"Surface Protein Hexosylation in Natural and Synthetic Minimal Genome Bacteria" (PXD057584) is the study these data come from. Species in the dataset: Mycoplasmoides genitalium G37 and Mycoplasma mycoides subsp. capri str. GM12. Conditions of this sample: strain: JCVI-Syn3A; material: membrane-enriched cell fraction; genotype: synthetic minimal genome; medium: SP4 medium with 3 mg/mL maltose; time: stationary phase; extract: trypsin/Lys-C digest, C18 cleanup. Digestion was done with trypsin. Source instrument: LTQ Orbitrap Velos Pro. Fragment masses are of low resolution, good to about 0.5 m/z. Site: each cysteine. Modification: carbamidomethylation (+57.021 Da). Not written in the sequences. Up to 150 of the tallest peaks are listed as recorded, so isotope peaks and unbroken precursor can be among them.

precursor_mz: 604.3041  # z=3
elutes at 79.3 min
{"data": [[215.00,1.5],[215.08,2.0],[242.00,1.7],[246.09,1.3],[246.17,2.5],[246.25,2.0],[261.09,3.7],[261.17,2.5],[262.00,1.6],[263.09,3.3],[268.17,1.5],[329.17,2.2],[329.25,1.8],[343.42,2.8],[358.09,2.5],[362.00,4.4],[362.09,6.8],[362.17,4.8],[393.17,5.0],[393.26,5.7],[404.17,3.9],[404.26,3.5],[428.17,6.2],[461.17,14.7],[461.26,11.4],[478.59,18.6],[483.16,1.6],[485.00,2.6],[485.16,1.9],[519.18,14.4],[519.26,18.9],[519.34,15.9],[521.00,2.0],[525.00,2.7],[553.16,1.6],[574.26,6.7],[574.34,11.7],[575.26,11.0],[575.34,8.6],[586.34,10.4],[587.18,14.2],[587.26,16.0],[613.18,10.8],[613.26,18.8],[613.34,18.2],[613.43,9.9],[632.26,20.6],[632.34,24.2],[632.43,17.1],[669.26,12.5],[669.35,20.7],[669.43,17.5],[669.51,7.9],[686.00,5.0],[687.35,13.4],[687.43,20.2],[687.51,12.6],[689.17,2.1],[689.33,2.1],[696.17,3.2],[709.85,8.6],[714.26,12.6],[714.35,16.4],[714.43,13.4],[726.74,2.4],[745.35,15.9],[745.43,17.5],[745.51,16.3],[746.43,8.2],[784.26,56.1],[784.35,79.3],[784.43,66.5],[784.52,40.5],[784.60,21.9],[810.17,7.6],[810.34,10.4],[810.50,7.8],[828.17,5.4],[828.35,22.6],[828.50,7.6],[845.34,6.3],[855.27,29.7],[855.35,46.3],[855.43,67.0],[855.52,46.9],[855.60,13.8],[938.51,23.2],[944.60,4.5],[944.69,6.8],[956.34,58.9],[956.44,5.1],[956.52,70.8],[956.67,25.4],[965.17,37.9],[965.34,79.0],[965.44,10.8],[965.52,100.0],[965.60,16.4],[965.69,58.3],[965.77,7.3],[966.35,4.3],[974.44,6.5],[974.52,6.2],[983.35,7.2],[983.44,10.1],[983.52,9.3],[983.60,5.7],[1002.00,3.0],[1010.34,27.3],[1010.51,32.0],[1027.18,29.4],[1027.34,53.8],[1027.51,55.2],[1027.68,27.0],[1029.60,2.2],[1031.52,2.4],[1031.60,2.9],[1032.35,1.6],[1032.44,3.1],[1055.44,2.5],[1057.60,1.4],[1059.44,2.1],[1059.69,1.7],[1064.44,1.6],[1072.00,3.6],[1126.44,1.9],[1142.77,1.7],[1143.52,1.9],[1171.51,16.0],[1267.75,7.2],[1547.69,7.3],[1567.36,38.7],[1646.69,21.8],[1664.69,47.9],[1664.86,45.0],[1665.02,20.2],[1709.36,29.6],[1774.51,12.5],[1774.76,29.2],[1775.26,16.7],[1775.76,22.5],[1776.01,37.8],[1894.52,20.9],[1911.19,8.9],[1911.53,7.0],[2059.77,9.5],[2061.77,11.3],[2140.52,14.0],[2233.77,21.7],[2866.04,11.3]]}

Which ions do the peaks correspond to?
mz,ion
246.17,y2
393.26,y3
669.35,y5
784.35,y6
855.43,y7
428.17,y7++
983.44,y8
613.26,b5
714.35,b6
828.35,b7
956.52,b8
478.59,b8++
1027.51,b9
709.85,b12++
1664.69,b14
965.44,y8-H2O
810.34,b7-H2O
938.51,b8-H2O
1547.69,b13-H2O
1646.69,b14-H2O

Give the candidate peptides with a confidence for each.
RLDLDTNQADFEFVK - 99%

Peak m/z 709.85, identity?
What appears at m/z 709.85 is b12++, namely the first 12 residues (RLDLDTNQADFE), charge 2+.

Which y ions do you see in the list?
y2, y3, y5, y6, y7 and y8.